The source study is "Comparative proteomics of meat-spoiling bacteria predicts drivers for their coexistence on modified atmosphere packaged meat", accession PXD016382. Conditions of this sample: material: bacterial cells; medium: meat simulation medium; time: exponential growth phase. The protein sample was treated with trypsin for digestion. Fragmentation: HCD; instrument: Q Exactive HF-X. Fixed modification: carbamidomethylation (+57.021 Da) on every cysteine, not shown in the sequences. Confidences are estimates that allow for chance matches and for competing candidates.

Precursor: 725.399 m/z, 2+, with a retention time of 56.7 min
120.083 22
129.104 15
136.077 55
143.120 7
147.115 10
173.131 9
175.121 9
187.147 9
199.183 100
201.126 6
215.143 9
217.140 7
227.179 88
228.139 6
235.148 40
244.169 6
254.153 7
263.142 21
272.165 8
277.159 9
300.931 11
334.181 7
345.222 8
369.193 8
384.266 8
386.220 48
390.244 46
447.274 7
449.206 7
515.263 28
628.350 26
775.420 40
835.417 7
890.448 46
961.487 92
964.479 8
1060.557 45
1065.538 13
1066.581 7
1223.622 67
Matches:
  IIYVADFIEPNR (0.99)
Mods: none
Molecular formula: C68H104N16O19
Calculated mass: 1448.7664 Da
Share of listed intensity explained: 83%
Bonds covered: 9 of 11
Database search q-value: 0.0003
Residues the ladder does not order: P10-N11
Ion assignments: 175.121 y_1, 386.220 y_3, 515.263 y_4, 628.350 y_5, 775.420 y_6, 890.448 y_7, 961.487 y_8, 1060.557 y_9, 1223.622 y_10, 227.179 b_2, 390.244 b_3, 369.193 y_3-NH3, 199.183 a_2, 235.148 int. YV-CO, 263.142 int. YV, 277.159 int. IY, 334.181 int. YVA, 449.206 int. YVAD, 120.083 Imm-F, 136.077 Imm-Y